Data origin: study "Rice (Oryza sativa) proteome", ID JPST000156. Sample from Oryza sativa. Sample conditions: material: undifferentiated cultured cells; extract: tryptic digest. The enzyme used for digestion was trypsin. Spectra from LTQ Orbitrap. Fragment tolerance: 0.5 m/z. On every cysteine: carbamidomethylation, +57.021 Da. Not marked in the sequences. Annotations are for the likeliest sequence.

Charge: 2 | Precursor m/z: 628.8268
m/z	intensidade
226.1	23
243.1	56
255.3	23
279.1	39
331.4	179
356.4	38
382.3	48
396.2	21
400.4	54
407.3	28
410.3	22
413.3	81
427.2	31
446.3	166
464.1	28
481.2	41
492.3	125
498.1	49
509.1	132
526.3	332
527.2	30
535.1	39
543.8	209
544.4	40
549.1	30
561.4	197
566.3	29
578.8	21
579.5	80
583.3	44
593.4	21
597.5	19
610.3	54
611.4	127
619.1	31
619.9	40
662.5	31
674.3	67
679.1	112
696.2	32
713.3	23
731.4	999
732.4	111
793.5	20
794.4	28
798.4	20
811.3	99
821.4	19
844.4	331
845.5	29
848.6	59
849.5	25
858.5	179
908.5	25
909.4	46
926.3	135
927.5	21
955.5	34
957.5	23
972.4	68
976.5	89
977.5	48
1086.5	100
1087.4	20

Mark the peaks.
331.4	y3
446.3	y4
561.4	y5
674.3	y6
731.4	y7
844.4	y8
972.4	y9
1086.5	y10
543.8	y10++
413.3	b4
526.3	b5
583.3	b6
811.3	b8
926.3	b9
713.3	y7-H2O
955.5	y9-NH3
396.2	b4-NH3
509.1	b5-NH3
566.3	b6-NH3
793.5	b8-H2O
794.4	b8-NH3
908.5	b9-H2O
909.4	b9-NH3
527.2	b5 13C
732.4	y7 13C
845.5	y8 13C
927.5	b9 13C
1087.4	y10 13C

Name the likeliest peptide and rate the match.
- VANQLGLDDPSK, almost certain

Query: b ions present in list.
b4, b5, b6, b8 and b9.

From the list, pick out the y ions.
y3, y4, y5, y6, y7, y8, y9 and y10.

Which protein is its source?
ubiquitinyl hydrolase 1 (P0665A11.32, Q94ED6), residues 829 to 840; the same sequence is also encoded elsewhere (other genes: 2).